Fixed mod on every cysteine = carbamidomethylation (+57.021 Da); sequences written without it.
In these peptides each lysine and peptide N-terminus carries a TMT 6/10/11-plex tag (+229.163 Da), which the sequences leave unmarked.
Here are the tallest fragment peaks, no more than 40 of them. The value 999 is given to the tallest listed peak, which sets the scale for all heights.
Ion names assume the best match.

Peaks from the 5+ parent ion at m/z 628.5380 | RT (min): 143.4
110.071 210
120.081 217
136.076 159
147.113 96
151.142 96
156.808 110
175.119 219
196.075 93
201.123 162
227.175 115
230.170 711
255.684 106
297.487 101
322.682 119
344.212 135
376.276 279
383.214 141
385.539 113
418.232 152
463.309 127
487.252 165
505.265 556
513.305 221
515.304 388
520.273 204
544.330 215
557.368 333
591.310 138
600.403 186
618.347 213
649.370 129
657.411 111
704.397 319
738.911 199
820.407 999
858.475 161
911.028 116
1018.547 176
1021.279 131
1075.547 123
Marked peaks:
y1 +R	175.119
y3 +AH	383.214
y4 +H	520.273
y5 +A	591.310
y6 +I	704.397
y9 +NSL	1018.547
b2 +GM	418.232
b3 +S	505.265
b4 +I	618.347
b6 +SD	820.407
b10++	738.911
b3-H2O	487.252
internal SI	201.123
internal LI	227.175
internal ADK	544.330
internal LADK	657.411
immonium H	110.071
cleaved tag	230.170
Ranked matches:
* GMSISDLADKLSTDDLNSLIAHAHR (0.90)
Modified residues: only the fixed ones
Molecular formula: C128[13C]8H226N36[15N]2O44S
Theoretical neutral mass: 3137.6545 Da
Backbone bonds with an ion: 11 of 24
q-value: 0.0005
Measured neutral mass: 3137.654 Da

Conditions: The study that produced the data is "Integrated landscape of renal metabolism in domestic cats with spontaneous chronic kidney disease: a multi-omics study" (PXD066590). Organism of origin: Felis catus. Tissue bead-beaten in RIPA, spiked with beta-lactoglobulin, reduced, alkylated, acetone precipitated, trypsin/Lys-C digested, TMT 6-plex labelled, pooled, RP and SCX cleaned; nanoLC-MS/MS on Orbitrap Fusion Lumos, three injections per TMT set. The sample: material: kidney medulla. For digestion, trypsin was used. Acquisition was done on Orbitrap Fusion Lumos.